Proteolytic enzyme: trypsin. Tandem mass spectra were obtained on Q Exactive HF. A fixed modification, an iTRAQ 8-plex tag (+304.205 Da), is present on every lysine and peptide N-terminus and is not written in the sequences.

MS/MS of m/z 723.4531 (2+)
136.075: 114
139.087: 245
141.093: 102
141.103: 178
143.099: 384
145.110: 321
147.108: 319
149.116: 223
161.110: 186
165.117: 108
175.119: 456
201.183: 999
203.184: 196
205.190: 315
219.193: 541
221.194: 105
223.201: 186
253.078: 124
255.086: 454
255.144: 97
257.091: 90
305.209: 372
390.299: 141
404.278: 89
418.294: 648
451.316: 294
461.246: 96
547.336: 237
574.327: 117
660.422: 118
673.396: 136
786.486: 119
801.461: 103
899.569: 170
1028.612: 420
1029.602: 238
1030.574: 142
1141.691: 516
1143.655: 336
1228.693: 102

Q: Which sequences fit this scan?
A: {"IELLVLGTGAR": "confident, 99%"}

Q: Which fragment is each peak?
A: 175.12 y(1), 461.25 y(5), 574.33 y(6), 673.40 y(7), 786.49 y(8), 899.57 y(9), 1028.61 y(10), 418.29 b(1), 547.34 b(2), 660.42 b(3), 390.30 a(1), 305.21 cleaved tag

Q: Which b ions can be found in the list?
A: b1, b2 and b3.

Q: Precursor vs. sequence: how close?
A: That is an error of -0.3 ppm, since the calculated m/z is 723.4533.

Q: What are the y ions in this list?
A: y1, y5, y6, y7, y8, y9 and y10.

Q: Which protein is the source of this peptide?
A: NADH dehydrogenase [ubiquinone] 1 alpha subcomplex assembly factor 3 (A0A3Q1EUX3), residues 117 to 127.